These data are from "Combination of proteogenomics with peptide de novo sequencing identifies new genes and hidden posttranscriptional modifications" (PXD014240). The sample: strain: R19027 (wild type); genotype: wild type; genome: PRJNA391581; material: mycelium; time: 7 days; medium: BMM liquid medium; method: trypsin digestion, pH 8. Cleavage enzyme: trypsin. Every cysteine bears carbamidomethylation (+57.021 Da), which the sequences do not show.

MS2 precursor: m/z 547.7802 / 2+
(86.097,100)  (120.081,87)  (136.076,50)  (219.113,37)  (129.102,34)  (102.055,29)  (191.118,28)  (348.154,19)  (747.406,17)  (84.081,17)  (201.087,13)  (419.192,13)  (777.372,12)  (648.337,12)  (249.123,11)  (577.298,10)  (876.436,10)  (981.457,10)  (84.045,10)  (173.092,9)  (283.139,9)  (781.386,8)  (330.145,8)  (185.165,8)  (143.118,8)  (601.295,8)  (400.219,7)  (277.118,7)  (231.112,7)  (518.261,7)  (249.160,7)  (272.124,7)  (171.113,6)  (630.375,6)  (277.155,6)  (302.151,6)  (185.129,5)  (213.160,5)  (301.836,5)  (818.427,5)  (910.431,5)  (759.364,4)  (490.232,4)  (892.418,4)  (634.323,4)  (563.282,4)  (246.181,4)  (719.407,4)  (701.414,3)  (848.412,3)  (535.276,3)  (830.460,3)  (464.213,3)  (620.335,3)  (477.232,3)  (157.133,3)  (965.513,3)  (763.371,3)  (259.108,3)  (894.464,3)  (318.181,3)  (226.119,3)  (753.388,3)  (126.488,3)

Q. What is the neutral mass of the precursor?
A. That works out to 1093.546 Da: (m/z − 1.00728) × 2.

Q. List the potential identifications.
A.
#1 FAIEGIMADK | very strong

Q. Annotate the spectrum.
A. Imm-L/I (86.097), Imm-F (120.081), b2 (219.113), y1-18 (129.102), Imm-E (102.055), a2 (191.118), Imm-K-17 (84.081), y5 (577.298), y8 (876.436), Imm-E-18 (84.045), b5 (518.261), GIM internal (302.151), y6 (634.323), y4 (464.213), y7 (763.371)

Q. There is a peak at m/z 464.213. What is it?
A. The peak at m/z 464.213 is assigned to y4, which represents the last 4 residues (MADK), charge 1+.

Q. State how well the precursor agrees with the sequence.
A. Taking 547.7812 as the calculated m/z, the error equals -1.8 ppm.